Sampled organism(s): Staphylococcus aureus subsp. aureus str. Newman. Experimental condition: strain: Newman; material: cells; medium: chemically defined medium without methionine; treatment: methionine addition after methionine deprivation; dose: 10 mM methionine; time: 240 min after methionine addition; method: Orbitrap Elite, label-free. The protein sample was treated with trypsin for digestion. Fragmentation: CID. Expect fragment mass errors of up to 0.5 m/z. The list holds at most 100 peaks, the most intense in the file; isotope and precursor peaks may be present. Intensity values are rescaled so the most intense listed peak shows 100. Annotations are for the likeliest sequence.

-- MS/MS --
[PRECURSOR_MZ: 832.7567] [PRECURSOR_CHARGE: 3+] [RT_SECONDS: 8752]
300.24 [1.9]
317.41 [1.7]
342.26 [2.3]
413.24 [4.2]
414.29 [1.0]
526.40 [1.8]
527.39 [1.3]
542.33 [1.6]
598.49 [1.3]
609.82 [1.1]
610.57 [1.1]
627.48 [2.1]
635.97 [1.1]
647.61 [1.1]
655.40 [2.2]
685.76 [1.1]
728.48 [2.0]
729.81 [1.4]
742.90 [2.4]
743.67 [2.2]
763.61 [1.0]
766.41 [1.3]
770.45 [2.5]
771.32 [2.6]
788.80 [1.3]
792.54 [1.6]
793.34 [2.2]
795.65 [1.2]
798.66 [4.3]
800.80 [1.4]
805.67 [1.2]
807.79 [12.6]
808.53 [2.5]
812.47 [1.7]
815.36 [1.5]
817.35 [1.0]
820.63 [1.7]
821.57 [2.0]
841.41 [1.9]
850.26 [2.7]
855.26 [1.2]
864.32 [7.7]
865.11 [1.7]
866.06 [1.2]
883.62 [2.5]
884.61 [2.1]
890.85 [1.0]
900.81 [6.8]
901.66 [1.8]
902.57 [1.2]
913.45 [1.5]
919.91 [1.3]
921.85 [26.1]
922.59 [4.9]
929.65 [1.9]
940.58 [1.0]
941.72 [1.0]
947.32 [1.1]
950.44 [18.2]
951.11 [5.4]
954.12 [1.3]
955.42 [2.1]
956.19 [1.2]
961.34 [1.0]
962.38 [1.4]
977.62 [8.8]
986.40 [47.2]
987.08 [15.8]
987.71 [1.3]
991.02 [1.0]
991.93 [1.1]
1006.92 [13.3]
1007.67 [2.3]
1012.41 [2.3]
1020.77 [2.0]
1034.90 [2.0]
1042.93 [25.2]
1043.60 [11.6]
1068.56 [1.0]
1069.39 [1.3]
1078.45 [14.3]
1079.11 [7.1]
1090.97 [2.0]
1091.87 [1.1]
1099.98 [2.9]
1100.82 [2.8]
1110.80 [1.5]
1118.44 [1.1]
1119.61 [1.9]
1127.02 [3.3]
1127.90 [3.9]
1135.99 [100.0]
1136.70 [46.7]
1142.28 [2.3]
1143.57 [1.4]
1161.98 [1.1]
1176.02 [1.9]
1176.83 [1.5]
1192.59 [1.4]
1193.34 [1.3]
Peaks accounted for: 742.90 [y12^2] | 807.79 [y13^2 +E] | 921.85 [y15^2 +DL] | 986.40 [y16^2 +E] | 1042.93 [y17^2 +L] | 1078.45 [y18^2 +A] | 1135.99 [y19^2 +D] | 342.26 [b3 +LID] | 413.24 [b4 +A] | 655.40 [b6 +LE] | 770.45 [b7 +D] | 883.62 [b8 +L] | 414.29 [b4+i]
Ranked matches:
* LIDALEDLEDVQNVFH(cam)NVDLK: uncertain, 40%
* LIDALEDLEDVQNVFHNVD(cam)LK: outside chance, 15%
* LIDALEDLEDVQNVFHNVDLK(cam): outside chance, 10%
Same sequence; the site is what is uncertain.